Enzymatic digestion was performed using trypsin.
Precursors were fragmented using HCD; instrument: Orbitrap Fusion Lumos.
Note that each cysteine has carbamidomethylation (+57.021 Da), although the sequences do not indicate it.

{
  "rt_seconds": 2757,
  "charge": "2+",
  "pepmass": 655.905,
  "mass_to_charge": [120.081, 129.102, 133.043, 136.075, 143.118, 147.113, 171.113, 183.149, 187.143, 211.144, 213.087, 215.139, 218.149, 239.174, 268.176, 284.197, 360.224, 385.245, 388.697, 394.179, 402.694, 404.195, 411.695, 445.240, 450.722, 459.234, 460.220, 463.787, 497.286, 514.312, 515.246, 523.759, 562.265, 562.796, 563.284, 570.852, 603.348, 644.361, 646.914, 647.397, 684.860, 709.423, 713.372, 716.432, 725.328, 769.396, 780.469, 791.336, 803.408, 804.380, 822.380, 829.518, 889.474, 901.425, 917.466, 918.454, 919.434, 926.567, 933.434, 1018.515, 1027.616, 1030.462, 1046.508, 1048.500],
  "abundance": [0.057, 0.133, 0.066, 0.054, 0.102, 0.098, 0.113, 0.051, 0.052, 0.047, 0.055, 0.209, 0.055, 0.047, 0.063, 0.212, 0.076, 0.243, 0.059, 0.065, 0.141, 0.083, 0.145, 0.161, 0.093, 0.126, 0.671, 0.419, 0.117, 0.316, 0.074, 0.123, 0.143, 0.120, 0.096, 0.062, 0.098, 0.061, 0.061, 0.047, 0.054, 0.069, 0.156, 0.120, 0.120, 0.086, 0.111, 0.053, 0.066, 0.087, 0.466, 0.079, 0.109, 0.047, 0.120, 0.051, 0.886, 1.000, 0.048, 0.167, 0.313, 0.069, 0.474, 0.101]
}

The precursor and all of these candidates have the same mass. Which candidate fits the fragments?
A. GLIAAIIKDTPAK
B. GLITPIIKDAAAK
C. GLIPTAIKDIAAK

B
In terms of matched b and y ions, the counts are 7 for A, 14 for B and 8 for C.

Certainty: almost certain
Ions assigned:
129.102,y1-H2O
143.118,a2
147.113,y1
171.113,b2
218.149,y2
284.197,b3
360.224,y4
385.245,b4
463.787,y9++
514.312,y10++
570.852,y11++
603.348,y6
647.397,prec-NH3++
716.432,y7
829.518,y8
926.567,y9
1027.616,y10